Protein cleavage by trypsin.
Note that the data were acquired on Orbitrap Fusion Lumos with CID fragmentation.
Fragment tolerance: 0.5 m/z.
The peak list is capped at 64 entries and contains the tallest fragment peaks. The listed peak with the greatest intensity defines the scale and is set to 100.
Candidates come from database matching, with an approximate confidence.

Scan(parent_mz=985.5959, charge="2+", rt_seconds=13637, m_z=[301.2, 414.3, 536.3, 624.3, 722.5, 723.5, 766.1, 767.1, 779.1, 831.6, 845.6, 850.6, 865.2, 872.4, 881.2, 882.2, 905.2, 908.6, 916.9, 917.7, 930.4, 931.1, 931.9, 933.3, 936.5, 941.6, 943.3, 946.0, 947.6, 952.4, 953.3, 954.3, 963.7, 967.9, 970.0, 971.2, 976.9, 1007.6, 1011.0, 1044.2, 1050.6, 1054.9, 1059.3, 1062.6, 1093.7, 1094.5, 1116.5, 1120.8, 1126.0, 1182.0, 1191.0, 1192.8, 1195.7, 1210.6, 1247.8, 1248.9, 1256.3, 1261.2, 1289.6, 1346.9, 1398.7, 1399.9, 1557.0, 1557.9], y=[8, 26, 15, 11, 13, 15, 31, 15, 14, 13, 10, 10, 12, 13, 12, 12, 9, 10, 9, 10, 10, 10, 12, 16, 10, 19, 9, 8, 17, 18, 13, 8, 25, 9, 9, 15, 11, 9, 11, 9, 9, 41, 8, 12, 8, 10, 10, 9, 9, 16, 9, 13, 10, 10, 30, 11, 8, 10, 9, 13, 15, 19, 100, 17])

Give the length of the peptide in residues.
It contains 14 residues.

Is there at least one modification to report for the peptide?
Affirmative: a TMT 6/10/11-plex tag on the N-terminus, carbamidomethylation on C13 and a TMT 6/10/11-plex tag on K14.

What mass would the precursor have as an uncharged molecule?
1969.177 Da [(m/z − 1.00728) × 2].

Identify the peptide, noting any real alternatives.
[TMT6plex]-AIPIVGQVLQSVC[Carbamidomethyl]K[TMT6plex]
Conf.: secure, 99%

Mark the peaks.
y2 536.3, y4 722.5, y5 850.6, y6 963.7, y7 1062.6, y9 1247.8, y10 1346.9, y12 1557.0, y12^2 779.1, b1 301.2, b2 414.3, b5 723.5, b7 908.6, b8 1007.6, b9 1120.8, parent-H2O^2 976.9, y12+i 1557.9

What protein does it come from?
Microsomal triglyceride transfer protein large subunit (Mttp, D4A1W8), residues 286 to 299.

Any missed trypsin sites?
No missed cleavages.

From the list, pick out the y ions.
y2, y4, y5, y6, y7, y9, y10 and y12.

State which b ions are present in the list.
b1, b2, b5, b7, b8 and b9.